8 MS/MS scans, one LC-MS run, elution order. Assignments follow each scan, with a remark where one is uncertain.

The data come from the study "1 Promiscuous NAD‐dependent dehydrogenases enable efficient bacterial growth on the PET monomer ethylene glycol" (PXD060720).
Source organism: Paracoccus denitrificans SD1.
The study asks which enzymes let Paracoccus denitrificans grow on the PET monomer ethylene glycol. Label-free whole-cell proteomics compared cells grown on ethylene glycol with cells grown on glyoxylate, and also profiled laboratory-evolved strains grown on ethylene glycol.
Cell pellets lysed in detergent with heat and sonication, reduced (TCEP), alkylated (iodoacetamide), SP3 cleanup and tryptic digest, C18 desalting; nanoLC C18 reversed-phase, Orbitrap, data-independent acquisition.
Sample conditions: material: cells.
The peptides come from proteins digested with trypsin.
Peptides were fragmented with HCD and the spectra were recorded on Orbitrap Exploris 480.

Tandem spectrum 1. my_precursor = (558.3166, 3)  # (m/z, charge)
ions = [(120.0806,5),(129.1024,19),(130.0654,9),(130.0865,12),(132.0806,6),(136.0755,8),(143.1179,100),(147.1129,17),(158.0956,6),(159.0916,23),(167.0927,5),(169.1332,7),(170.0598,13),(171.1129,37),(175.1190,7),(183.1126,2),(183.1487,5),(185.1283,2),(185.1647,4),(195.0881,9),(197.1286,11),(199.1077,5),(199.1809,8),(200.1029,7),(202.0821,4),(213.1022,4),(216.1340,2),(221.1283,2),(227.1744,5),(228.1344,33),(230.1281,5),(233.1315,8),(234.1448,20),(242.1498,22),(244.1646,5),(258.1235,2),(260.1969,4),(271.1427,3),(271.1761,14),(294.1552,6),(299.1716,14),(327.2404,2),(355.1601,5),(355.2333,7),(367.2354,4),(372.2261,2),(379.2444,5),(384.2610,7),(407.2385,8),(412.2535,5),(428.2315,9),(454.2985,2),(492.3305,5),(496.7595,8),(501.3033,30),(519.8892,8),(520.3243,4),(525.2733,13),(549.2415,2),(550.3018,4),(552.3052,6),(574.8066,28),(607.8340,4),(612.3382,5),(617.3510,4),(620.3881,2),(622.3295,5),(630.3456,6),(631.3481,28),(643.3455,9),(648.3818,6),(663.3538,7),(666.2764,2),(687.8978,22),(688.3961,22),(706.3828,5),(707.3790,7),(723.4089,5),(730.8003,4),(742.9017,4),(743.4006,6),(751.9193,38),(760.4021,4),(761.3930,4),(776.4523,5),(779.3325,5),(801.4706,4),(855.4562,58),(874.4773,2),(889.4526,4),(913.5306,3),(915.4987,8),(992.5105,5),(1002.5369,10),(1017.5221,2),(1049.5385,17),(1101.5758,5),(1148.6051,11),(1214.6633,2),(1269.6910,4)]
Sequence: GLGALIVGHPQEPGLSK
Posterior probability: 0.99
Not ruled out: none
Explained intensity: 63%
Cleavages seen: 13 of 16
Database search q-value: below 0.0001
Organism: Paracoccus denitrificans
Precursor neutral mass: 1671.928 Da
Ions assigned:
143.1179 a2
855.4562 y8
751.9193 y15²⁺
171.1129 b2
228.1344 b3
501.3033 y5
631.3481 y12²⁺
574.8066 y11²⁺
242.1498 y5-H2O²⁺
234.1448 y2
129.1024 y1-H2O
1049.5385 y10
147.1129 y1
299.1716 b4
271.1761 a4
525.2733 y10²⁺
130.0865 y1-NH3
1148.6051 y11
428.2315 y8²⁺
195.0881 internal GH
407.2385 internal IVGH
496.7595 y9²⁺
199.1809 internal LI-CO
355.2333 internal LGAL
384.2610 a5
294.1552 internal VGH
743.4006 y15-NH3²⁺
630.3456 y6
992.5105 y9
723.4089 y14²⁺
612.3382 y6-H2O
412.2535 b5
355.1601 internal PQE
167.0927 internal GH-CO
227.1744 internal LI
1269.6910 b13
216.1340 y2-H2O
185.1283 internal AL

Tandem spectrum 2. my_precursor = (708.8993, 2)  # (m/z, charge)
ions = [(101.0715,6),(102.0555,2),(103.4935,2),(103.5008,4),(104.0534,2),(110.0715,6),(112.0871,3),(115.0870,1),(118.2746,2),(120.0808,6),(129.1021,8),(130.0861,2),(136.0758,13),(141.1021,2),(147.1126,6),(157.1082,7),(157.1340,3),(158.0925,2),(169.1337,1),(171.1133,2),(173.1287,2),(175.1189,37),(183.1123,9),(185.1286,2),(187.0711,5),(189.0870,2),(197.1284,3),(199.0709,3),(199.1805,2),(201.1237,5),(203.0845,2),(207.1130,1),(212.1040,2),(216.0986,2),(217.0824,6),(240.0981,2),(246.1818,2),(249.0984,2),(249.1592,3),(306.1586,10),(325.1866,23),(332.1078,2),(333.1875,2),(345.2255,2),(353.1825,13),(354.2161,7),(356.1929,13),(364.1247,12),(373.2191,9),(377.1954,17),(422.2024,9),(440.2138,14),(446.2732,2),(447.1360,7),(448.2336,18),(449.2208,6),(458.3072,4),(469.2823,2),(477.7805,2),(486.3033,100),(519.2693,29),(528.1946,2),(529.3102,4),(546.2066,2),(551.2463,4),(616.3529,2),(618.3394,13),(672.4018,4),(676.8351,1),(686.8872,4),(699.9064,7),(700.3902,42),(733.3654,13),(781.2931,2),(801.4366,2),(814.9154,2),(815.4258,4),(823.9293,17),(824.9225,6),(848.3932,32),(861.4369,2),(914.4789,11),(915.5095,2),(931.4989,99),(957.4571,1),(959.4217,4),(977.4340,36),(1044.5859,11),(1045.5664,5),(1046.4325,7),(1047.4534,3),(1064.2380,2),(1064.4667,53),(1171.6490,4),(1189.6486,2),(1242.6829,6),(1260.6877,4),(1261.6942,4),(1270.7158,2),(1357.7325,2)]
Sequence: RAFQIISDIPTR
Posterior probability: 0.99
Not ruled out: none
Explained intensity: 43%
Cleavages seen: 6 of 11
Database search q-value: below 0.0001
Organism: Paracoccus denitrificans
Precursor neutral mass: 1415.784 Da
Ions assigned:
486.3033 y4
931.4989 b8
700.3902 prec-NH3²⁺
175.1189 y1
356.1929 y3-NH3
1044.5859 b9
914.4789 b8-NH3
373.2191 y3
183.1123 internal IS-H2O
157.1082 y1-H2O
120.0808 F immonium
101.0715 Q immonium
1242.6829 b11
201.1237 internal IS
1261.6942 y11 isotope
1260.6877 y11
1171.6490 y10-H2O
112.0871 R-NH3 immonium
469.2823 y4-NH3
173.1287 internal IS-CO
1189.6486 y10
616.3529 b5
158.0925 y1-NH3
801.4366 y7

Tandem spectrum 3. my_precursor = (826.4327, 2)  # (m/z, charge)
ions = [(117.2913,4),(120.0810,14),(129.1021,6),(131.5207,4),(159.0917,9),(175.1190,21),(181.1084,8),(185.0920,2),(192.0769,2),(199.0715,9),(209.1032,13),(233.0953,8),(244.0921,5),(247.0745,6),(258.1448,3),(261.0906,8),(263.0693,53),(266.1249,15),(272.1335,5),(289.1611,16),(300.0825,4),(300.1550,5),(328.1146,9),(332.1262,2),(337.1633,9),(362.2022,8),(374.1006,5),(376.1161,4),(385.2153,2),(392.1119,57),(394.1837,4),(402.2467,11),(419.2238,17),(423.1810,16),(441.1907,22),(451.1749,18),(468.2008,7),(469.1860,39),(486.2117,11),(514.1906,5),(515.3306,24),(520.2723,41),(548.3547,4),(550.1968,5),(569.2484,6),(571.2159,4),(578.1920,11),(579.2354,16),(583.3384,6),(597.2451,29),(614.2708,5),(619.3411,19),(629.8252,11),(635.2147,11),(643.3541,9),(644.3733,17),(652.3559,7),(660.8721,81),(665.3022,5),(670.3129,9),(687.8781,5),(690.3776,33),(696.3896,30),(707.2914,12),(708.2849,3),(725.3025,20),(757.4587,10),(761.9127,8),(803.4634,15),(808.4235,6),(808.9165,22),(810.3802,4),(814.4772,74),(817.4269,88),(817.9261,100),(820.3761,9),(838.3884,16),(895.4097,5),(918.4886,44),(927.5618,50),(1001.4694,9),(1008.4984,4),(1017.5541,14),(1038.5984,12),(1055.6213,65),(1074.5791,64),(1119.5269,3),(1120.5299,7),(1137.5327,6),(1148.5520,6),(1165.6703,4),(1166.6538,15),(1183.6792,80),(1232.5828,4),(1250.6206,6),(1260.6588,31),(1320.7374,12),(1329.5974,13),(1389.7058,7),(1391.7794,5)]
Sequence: QHRQESEELLGVAR
Posterior probability: 0.75
Not ruled out: QHRQESELELGVAR (0.05)
These differ by one swap of neighbours.
Precursor neutral mass: 1650.851 Da
Ions assigned for the leading candidate:
817.9261 prec-NH3²⁺
817.4269 prec-H2O²⁺
515.3306 y5
175.1190 y1
266.1249 b2
402.2467 y4
757.4587 y7
1137.5327 b9
1250.6206 b10
895.4097 b7
1119.5269 b9-H2O
385.2153 y4-NH3
Another precursor seems to contribute: M(ox)DEWGVDIAVTGSQK/2 at m/z 826.38, with b2 263.0693, y3 362.2022, b3 392.1119, y4 419.2238, y5 520.2723, b4 578.1920, y6 619.3411, b5 635.2147, y7 690.3776, y8 803.4634, y9 918.4886, y10 1017.5541, y11 1074.5791, y12 1260.6588, y13 1389.7058

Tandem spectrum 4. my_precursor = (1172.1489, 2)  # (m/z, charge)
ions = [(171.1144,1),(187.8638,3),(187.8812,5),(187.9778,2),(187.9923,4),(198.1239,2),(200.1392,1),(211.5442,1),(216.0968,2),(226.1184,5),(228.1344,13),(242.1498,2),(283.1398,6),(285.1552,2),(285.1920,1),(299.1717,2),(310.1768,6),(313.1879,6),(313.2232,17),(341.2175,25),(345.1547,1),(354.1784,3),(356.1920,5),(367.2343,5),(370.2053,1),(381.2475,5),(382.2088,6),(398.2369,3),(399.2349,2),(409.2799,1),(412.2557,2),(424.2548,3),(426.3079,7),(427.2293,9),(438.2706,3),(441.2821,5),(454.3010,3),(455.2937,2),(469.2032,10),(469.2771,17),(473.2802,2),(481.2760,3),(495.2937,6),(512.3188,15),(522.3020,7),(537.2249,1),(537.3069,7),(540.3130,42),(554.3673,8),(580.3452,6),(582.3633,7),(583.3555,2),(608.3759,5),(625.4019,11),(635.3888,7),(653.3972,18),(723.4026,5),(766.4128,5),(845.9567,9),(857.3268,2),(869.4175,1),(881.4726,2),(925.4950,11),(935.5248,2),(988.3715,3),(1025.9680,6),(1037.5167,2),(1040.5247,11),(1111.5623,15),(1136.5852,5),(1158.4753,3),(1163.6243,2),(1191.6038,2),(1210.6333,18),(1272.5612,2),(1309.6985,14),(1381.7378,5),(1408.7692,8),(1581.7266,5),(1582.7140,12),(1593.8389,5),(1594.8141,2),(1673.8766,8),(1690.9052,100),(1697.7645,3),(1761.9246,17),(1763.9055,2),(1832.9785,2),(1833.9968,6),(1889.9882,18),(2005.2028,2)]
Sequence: IGGLIGAAPGQVVVADTTSVNIYK
Posterior probability: 0.99
Not ruled out: none
Explained intensity: 63%
Cleavages seen: 17 of 23
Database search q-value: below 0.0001
Organism: Paracoccus denitrificans
Precursor neutral mass: 2342.283 Da
Ions assigned:
1690.9052 y16
341.2175 b4
653.3972 b8
1210.6333 y11
1889.9882 y19
1761.9246 y17
313.2232 a4
1111.5623 y10
1309.6985 y12
228.1344 b3
625.4019 a8
1040.5247 y9
925.4950 y8
845.9567 y16²⁺
1673.8766 y16-NH3
1408.7692 y13
554.3673 a7
582.3633 b7
537.3069 y4
635.3888 b8-H2O
426.3079 a5
382.2088 internal PGQV
313.1879 internal IGAA
310.1768 y2
283.1398 internal PGQ
580.3452 internal PGQVVV
226.1184 internal APG
723.4026 y6
1593.8389 y15
354.1784 internal APGQ
454.3010 b5
481.2760 internal PGQVV
881.4726 y17²⁺
1832.9785 y18
285.1552 internal GQV
1163.6243 prec-NH3²⁺
935.5248 b11
242.1498 internal IGA
200.1392 a3
171.1144 b2

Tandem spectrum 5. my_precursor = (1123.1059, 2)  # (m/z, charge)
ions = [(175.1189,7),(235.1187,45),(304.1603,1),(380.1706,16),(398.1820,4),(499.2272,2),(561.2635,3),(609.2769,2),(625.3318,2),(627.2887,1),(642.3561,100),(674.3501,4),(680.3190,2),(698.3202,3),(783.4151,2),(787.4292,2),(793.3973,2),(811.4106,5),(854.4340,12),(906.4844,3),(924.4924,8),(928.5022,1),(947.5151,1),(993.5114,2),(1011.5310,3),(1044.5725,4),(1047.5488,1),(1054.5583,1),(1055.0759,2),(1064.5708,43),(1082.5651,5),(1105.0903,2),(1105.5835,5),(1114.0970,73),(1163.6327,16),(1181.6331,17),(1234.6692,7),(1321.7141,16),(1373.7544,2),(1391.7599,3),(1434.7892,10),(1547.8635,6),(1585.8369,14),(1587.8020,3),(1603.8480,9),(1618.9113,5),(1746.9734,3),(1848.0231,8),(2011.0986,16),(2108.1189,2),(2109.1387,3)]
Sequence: HPYTQALLSAVPIPDPQLER
Posterior probability: 0.99
Not ruled out: none
Explained intensity: 96%
Cleavages seen: 15 of 19
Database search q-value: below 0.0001
Organism: Paracoccus denitrificans
Precursor neutral mass: 2244.197 Da
Ions assigned:
642.3561 y5
1114.0970 prec-H2O²⁺
235.1187 b2
1064.5708 y9
1181.6331 b11
1321.7141 y12
380.1706 b3-H2O
2011.0986 y18
1163.6327 y10
1585.8369 b15-H2O
854.4340 y7
1434.7892 y13
1603.8480 b15
1848.0231 y17
924.4924 b8
1234.6692 y11
175.1189 y1
1547.8635 y14
1082.5651 b10
811.4106 b7
1618.9113 y15
674.3501 internal PYTQAL
398.1820 b3
561.2635 internal PYTQA
698.3202 b6
1391.7599 b13
1011.5310 b9
906.4844 b8-H2O
2109.1387 y19 isotope
1746.9734 y16
993.5114 b9-H2O
793.3973 b7-H2O
680.3190 b6-H2O
625.3318 y5-NH3
783.4151 a7
1373.7544 b13-H2O
499.2272 b4
609.2769 b5-H2O
2108.1189 y19
304.1603 y2
1054.5583 y19²⁺
627.2887 b5
1047.5488 y9-NH3

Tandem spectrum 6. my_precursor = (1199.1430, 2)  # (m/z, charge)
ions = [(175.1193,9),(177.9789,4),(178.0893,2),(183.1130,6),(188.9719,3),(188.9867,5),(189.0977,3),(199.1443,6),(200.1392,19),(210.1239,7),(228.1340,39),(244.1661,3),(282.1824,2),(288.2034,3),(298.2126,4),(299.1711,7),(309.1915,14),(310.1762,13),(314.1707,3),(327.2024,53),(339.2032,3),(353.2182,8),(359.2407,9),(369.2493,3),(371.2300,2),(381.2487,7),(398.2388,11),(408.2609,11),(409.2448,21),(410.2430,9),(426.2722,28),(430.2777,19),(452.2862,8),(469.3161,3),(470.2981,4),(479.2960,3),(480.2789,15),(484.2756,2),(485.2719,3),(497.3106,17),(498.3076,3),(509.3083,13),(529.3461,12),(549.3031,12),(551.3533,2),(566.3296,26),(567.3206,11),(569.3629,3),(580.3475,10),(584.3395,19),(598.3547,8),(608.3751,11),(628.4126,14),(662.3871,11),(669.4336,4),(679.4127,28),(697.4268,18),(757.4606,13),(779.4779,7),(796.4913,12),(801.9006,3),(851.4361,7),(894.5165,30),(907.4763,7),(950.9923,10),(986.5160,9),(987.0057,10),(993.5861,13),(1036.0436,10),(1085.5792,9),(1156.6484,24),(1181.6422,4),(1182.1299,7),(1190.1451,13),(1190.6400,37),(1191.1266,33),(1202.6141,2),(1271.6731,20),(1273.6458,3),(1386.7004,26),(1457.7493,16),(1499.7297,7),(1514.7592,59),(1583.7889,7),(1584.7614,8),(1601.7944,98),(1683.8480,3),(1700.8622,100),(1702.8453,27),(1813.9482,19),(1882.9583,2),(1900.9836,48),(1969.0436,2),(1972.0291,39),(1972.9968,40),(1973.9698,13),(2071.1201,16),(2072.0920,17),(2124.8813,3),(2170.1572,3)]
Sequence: QVVVASIVSGADDYVHEVVAALR
Posterior probability: 0.99
Not ruled out: none
Explained intensity: 74%
Cleavages seen: 21 of 22
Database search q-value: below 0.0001
Organism: Paracoccus denitrificans
Precursor neutral mass: 2396.271 Da
Ions assigned:
1700.8622 y16
1601.7944 y15
1514.7592 y14
327.2024 b3
1900.9836 y18
228.1340 b2
1972.0291 y19
1190.6400 prec-NH3²⁺
894.5165 y8
679.4127 b7-H2O
426.2722 b4
1386.7004 y12
566.3296 b6-H2O
1156.6484 y10
409.2448 b4-NH3
1271.6731 y11
430.2777 y4
584.3395 b6
200.1392 a2
1813.9482 y17
697.4268 b7
497.3106 b5
1457.7493 y13
480.2789 b5-NH3
628.4126 y6
309.1915 b3-H2O
1190.1451 prec-H2O²⁺
757.4606 y7
310.1762 b3-NH3
993.5861 y9
529.3461 y5
796.4913 b8
408.2609 b4-H2O
567.3206 b6-NH3
950.9923 y18²⁺
1036.0436 y20²⁺
359.2407 y3
1085.5792 y21²⁺
175.1193 y1
986.5160 y19²⁺
1584.7614 y15-NH3
210.1239 b2-H2O
1583.7889 y15-H2O
907.4763 y17²⁺
199.1443 internal VV
298.2126 internal VVV
669.4336 a7
1683.8480 y16-NH3
469.3161 a5
288.2034 y2
479.2960 b5-H2O
369.2493 internal VVVA
2170.1572 y21
371.2300 internal VASI
1882.9583 y18-H2O

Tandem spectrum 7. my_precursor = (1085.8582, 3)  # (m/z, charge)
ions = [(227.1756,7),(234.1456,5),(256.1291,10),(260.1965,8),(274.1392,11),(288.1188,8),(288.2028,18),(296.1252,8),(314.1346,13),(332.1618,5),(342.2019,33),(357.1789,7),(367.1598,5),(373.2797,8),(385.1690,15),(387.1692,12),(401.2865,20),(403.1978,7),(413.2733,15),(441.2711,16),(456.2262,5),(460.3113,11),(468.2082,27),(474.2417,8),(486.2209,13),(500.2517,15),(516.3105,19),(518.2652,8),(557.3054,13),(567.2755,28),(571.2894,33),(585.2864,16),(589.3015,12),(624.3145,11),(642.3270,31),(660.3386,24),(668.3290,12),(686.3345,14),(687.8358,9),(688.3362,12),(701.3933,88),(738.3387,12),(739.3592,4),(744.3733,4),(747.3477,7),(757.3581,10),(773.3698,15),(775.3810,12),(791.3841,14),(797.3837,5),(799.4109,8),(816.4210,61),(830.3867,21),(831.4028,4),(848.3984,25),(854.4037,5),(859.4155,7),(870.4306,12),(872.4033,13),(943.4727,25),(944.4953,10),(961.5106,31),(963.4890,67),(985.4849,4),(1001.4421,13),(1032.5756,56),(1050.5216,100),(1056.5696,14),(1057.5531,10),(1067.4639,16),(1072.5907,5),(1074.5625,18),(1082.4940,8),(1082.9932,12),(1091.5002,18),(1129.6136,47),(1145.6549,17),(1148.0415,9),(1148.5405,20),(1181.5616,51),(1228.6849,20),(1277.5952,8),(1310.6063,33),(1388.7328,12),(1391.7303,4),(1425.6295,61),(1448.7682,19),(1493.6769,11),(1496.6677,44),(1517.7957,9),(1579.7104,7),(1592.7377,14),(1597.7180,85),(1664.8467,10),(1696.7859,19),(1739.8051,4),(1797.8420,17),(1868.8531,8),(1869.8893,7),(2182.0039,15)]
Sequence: SVSMLAAMGLLPDTATVTADEMSFDGQDLLR
Posterior probability: 0.99
Not ruled out: none
Explained intensity: 65%
Cleavages seen: 23 of 30
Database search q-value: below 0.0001
Organism: Paracoccus denitrificans
Precursor neutral mass: 3254.553 Da
Ions assigned:
1050.5216 y9
701.3933 y6
1597.7180 y14
963.4890 y8
816.4210 y7
1425.6295 y12
1181.5616 y10
1496.6677 y13
342.2019 internal DLL
571.2894 b6-H2O
1310.6063 y11
642.3270 b7-H2O
943.4727 b10-H2O
848.3984 b9
660.3386 b7
830.3867 b9-H2O
401.2865 y3
1148.5405 y21²⁺ isotope
516.3105 y4
1696.7859 y15
288.2028 y2
1074.5625 b11
1091.5002 y20²⁺
1797.8420 y16
585.2864 internal PDTATV
2182.0039 y20
385.1690 internal PDTA
773.3698 b8-H2O
500.2517 b5-H2O
791.3841 b8
486.2209 internal PDTAT
314.1346 internal PDT
1082.9932 y20-NH3²⁺
589.3015 b6
387.1692 b4-H2O
274.1392 b3
256.1291 b3-H2O
1148.0415 y21²⁺
518.2652 b5
1868.8531 y17
288.1188 internal DTA
1082.4940 y20-H2O²⁺
296.1252 internal PDT-H2O
227.1756 internal LL
403.1978 internal SMLA
1579.7104 y14-H2O
357.1789 internal QDL
332.1618 internal SML

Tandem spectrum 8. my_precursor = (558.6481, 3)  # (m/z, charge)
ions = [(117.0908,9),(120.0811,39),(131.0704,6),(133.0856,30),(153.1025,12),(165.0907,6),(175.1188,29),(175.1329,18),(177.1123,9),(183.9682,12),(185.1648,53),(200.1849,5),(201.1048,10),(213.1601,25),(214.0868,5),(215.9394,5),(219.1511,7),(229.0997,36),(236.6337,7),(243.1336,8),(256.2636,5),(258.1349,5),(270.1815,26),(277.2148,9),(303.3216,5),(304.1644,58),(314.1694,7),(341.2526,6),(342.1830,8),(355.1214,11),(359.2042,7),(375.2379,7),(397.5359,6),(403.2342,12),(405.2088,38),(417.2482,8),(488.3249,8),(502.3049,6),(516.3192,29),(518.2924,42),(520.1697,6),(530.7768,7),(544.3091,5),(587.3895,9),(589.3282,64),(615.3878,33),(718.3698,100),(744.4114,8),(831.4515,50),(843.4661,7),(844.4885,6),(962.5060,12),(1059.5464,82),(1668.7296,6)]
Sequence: VLGVFVPMIEALTER
Posterior probability: 0.99
Not ruled out: none
Explained intensity: 77%
Cleavages seen: 12 of 14
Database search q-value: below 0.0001
Organism: Paracoccus denitrificans
Precursor neutral mass: 1672.922 Da
Ions assigned:
718.3698 y6
1059.5464 y9
589.3282 y5
304.1644 y2
185.1648 a2
831.4515 y7
518.2924 y4
120.0811 F immonium
405.2088 y3
229.0997 internal PM
615.3878 b6
175.1188 y1
516.3192 b5
270.1815 b3
213.1601 b2
403.2342 internal GVFV
962.5060 y8
201.1048 internal PM-CO
587.3895 a6
417.2482 internal LGVF
243.1336 internal IE
342.1830 internal PMI
488.3249 a5
843.4661 b8
314.1694 internal IEA